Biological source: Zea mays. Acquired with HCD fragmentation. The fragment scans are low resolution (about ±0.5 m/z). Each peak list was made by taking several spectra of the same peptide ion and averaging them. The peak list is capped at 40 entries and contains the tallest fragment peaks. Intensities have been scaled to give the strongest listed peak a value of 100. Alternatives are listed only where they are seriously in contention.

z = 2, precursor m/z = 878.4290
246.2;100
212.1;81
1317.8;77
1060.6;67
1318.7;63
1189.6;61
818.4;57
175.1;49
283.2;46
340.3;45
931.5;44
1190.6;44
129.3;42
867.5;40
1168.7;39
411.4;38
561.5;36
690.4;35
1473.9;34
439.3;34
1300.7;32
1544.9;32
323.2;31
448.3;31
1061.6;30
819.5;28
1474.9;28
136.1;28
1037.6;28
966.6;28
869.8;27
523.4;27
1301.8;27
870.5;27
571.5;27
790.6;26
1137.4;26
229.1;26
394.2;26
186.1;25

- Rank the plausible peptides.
  1. PNAGVQEELQELSDAR (firm)

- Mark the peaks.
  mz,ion
175.1,y1
246.2,y2
448.3,y4
561.5,y5
690.4,y6
818.4,y7
931.5,y8
1060.6,y9
1189.6,y10
1317.8,y11
1473.9,y13
1544.9,y14
212.1,b2
283.2,b3
340.3,b4
439.3,b5
229.1,y2-17
1300.7,y11-17
323.2,b4-17
869.8,prec-18^2
819.5,y7 iso1
1061.6,y9 iso1
1190.6,y10 iso1
1301.8,y11-17 iso1
1318.7,y11 iso1
1474.9,y13 iso1

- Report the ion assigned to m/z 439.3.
  The signal at m/z 439.3 is annotated b5: the first 5 residues (PNAGV), charge 1+.